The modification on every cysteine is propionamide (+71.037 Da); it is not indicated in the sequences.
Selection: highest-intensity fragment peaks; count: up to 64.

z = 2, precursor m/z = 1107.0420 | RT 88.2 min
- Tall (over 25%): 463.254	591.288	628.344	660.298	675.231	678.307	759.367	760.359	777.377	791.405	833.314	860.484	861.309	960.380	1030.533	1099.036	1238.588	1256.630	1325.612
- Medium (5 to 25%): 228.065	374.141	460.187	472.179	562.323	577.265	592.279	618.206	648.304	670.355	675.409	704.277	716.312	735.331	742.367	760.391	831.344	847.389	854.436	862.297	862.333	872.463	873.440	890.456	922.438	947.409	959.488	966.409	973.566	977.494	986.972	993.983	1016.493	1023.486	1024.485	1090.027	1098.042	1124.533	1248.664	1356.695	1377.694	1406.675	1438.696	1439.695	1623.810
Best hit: NDTFLGSTECTLGQIVSQTK
Match confidence: high
Modified residues: only the fixed ones; Elemental formula: C93H153N25O35S; Monoisotopic mass: 2212.0682 Da; Mass error: +0.6 ppm; Matched intensity: 18%; Organism: Homo sapiens; Stretches of unproven order: N1-L5, C10-T11, G13-Q14, S17-K20
Ions assigned: b4-H2O (460.19), y4 (463.25), y5 (562.32), b5 (591.29), b6 (648.30), y6 (675.41), b7 (735.33), y8 (860.48), b9-H2O (947.41), y9 (973.57), prec-H2O(2+) (1098.04), y11 (1248.66), y12 (1377.69)
Probably co-isolated: DLYANTVLSGGTTMYPGIADR, 2+, precursor 1108.04. Ions: b5 (577.27), y6 (628.34), b6 (678.31), b7 (777.38), y7 (791.41), b9 (977.49), y12 (1238.59), y13 (1325.61), y14 (1438.70)

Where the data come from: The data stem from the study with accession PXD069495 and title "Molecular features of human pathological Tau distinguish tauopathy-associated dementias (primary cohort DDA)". The specimen is from Homo sapiens. Experimental condition: material: cerebral cortex; clinical group: Alzheimer disease; extract: sarkosyl-insoluble fraction. The digesting enzyme was trypsin. The spectra were recorded on timsTOF Pro.